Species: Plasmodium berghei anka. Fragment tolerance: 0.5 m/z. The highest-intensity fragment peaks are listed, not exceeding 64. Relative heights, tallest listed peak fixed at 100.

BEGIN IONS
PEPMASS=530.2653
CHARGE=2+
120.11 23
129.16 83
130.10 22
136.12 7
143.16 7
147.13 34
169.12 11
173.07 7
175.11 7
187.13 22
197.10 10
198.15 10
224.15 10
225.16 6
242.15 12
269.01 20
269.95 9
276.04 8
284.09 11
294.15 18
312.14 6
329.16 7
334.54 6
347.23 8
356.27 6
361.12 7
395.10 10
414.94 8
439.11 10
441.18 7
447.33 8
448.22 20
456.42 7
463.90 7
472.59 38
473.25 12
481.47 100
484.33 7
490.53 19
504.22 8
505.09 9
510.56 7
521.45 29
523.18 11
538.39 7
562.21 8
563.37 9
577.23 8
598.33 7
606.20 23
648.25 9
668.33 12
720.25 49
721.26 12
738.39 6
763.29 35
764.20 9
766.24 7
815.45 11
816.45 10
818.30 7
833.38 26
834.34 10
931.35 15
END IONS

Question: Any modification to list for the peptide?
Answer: Yes. What should be reported: phosphorylation on T4.

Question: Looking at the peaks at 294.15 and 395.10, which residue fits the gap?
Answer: Spacing 100.95 -> threonine (T), residue mass 101.05.

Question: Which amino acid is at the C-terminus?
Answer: That is lysine (K).

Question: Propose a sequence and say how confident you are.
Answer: KLNT[+79.9663]QTFK
Confidence: almost certain, 98%
Next best: none in contention

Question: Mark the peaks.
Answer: 120.11 immonium F, 129.16 y1-H2O, 147.13 y1, 224.15 b2-H2O, 242.15 b2, 276.04 y2-H2O, 284.09 b5-H3PO4^2, 294.15 y2, 356.27 b3, 395.10 y3, 481.47 precursor-H3PO4^2, 521.45 precursor-H2O^2, 523.18 y4, 606.20 y5-H3PO4, 648.25 b5-NH3, 668.33 b6-H3PO4, 720.25 y6-H3PO4, 721.26 y6-H3PO4 isotope, 738.39 a6, 766.24 b6, 815.45 b7-H3PO4, 818.30 y6, 833.38 y7-H3PO4, 834.34 y7-H3PO4 isotope, 931.35 y7

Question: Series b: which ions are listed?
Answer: b2, b3 and b6.

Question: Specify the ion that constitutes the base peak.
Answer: The peak at m/z 481.47 is precursor-H3PO4^2: the whole peptide after loss of phosphoric acid.

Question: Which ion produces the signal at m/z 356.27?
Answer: The peak at m/z 356.27 belongs to b3, i.e. the first 3 residues (KLN), charge 1+.